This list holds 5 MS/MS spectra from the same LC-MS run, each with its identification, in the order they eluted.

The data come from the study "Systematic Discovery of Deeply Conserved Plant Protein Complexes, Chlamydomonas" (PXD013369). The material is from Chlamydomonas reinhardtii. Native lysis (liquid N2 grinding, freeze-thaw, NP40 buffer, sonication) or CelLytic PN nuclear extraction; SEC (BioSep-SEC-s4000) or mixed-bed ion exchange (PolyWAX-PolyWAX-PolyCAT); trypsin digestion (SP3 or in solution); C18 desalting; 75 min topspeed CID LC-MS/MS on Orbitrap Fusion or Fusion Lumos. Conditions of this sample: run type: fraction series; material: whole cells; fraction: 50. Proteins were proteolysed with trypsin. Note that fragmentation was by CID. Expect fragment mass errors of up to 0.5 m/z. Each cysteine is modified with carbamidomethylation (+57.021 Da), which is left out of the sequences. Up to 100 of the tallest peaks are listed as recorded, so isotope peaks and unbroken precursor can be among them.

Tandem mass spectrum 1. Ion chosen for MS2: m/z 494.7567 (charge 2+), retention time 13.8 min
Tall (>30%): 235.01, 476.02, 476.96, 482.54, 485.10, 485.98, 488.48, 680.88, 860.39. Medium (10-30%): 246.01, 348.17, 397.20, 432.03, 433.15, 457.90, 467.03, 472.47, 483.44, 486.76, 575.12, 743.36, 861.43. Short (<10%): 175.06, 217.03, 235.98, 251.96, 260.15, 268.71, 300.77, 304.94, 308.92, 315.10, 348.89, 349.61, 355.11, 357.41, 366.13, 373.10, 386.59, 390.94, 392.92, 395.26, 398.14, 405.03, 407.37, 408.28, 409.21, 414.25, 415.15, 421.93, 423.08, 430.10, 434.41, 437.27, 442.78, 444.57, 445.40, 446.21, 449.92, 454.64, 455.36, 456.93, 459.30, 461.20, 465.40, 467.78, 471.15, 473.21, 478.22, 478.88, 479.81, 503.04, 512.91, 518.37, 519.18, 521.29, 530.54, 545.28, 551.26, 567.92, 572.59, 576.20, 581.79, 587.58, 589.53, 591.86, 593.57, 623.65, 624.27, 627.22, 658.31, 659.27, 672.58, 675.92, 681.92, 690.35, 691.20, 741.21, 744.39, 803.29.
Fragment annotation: y1 at 175.06 | y2 at 246.01 | y5 at 575.12 | y7 at 803.29 | y8 at 860.39 | b4 at 414.25 | b5 at 485.10 | b7 at 743.36 | b4-NH3 at 397.20 | b5-H2O at 467.03 | b4-NH3 13C at 398.14 | y5 13C at 576.20 | b7 13C at 744.39 | y8 13C at 861.43
Suggested sequence: KGIDAEEAR
Reliability: probable
Mods: none

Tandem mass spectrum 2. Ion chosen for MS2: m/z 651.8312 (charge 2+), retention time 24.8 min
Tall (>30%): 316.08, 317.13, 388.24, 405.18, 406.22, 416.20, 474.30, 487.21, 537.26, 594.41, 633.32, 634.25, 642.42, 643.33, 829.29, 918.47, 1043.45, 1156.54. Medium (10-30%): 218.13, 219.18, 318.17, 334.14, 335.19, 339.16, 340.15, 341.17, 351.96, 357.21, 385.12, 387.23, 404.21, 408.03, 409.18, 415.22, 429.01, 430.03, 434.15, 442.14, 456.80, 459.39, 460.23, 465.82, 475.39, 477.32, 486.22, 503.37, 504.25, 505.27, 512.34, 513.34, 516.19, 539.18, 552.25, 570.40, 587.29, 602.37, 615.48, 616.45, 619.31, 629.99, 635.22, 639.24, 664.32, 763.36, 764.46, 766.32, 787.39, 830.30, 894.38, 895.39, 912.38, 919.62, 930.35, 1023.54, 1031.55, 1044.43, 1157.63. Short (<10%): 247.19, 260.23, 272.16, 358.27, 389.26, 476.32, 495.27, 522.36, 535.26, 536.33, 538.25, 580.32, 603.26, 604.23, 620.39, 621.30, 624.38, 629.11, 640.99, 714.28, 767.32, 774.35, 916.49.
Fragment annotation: y2 at 260.23 | y4 at 474.30 | y7 at 787.39 | y8 at 916.49 | y9 at 1031.55 | y10 2+ at 594.41 | b2 at 272.16 | b3 at 387.23 | b4 at 516.19 | b6 at 714.28 | b7 at 829.29 | b8 at 930.35 | b9 at 1043.45 | b10 at 1156.54 | b8-H2O at 912.38 | y4 13C at 475.39 | b7 13C at 830.30 | b9 13C at 1044.43 | b10 13C at 1157.63
Suggested sequence: DRDEPTDTLIK
Reliability: secure
Mods: none

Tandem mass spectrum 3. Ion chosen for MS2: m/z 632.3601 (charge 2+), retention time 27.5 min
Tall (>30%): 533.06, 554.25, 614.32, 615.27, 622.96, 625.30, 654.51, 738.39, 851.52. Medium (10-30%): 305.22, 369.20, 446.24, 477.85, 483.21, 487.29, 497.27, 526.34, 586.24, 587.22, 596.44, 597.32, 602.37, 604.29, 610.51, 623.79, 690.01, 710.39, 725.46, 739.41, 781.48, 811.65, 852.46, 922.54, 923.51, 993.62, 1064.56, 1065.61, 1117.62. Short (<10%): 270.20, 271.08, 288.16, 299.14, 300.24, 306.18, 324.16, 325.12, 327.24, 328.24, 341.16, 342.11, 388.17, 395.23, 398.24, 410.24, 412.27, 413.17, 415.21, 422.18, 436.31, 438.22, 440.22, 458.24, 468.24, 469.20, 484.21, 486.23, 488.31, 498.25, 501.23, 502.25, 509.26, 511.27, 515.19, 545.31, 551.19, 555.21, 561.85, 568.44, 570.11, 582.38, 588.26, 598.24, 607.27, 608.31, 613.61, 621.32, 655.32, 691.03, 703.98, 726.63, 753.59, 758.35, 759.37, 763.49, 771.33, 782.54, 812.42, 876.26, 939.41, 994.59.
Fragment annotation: y3 at 412.27 | y4 at 483.21 | y5 at 554.25 | y6 at 625.30 | y7 at 738.39 | y8 at 851.52 | y9 at 922.54 | y10 at 993.62 | y10 2+ at 497.27 | y11 at 1064.56 | y11 2+ at 533.06 | b5 at 413.17 | b6 at 526.34 | b8 at 710.39 | b9 at 781.48 | b12 at 1117.62 | y6-H2O at 607.27 | b4-H2O at 324.16 | b4-NH3 at 325.12 | b6-NH3 at 509.26 | b7-H2O at 621.32 | b9-H2O at 763.49 | precursor-H2O 2+ at 622.96 | y4 13C at 484.21 | y5 13C at 555.21 | y7 13C at 739.41 | b9 13C at 782.54 | y9 13C at 923.51 | y10 13C at 994.59 | y11 13C at 1065.61
Suggested sequence: AQAAALLAAAQHK
Reliability: secure
Mods: none

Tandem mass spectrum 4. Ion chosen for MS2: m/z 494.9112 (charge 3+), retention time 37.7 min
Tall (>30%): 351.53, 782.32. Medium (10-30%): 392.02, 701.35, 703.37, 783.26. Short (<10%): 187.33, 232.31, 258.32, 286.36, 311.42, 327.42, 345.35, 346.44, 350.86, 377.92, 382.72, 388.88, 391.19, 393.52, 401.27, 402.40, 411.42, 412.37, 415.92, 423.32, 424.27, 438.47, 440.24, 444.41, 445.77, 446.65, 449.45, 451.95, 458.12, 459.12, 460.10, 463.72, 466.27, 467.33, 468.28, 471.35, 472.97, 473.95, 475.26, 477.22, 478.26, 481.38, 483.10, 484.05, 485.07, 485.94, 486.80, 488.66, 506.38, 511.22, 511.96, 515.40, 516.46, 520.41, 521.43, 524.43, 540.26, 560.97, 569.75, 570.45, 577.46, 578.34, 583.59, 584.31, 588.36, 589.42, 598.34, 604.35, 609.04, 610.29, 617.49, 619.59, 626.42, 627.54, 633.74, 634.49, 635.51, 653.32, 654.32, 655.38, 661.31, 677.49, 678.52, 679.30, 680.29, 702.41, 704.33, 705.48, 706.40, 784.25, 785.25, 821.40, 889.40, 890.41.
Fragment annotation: y2 at 232.31 | y3 at 345.35 | y4 at 444.41 | y5 at 604.35 | y6 at 701.35 | y6 2+ at 351.53 | b3 at 411.42 | b4 at 540.26 | b5 at 653.32 | b6 at 782.32 | b6 2+ at 392.02 | b7 2+ at 440.24 | b8 2+ at 520.41 | b10 2+ at 626.42 | b3 13C at 412.37 | b5 13C at 654.32 | y6 13C at 702.41 | b6 13C at 783.26
Suggested sequence: CHLELEPCVIGR
Reliability: secure
Mods: only the fixed ones

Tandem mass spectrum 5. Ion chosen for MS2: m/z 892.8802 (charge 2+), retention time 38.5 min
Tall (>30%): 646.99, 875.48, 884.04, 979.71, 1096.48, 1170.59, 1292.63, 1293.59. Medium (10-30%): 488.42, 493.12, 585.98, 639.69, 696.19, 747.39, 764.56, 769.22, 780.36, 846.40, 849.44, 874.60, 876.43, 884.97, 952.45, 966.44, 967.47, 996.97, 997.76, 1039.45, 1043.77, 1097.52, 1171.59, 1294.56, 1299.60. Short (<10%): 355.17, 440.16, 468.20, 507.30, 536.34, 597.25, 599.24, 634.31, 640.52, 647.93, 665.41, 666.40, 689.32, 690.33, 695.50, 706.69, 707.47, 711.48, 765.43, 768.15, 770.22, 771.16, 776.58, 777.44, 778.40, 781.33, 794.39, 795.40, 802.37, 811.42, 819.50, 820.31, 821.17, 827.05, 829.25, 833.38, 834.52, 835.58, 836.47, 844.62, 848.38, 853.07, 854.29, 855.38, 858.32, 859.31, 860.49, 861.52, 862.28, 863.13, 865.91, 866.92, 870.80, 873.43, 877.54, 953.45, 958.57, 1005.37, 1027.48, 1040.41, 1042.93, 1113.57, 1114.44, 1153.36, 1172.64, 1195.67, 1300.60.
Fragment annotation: y5 at 507.30 | y8 at 780.36 | y10 at 952.45 | y11 at 1039.45 | y12 at 1096.48 | y13 at 1195.67 | y14 at 1292.63 | y14 2+ at 646.99 | b4 at 493.12 | b6 at 689.32 | b8 at 833.38 | b10 at 1005.37 | precursor-H2O 2+ at 884.04 | b6 13C at 690.33 | y8 13C at 781.33 | y10 13C at 953.45 | y11 13C at 1040.41 | y12 13C at 1097.52 | y14 13C at 1293.59
Suggested sequence: MTMEPVGSGDGSEGAGFR
Reliability: secure
Mods: none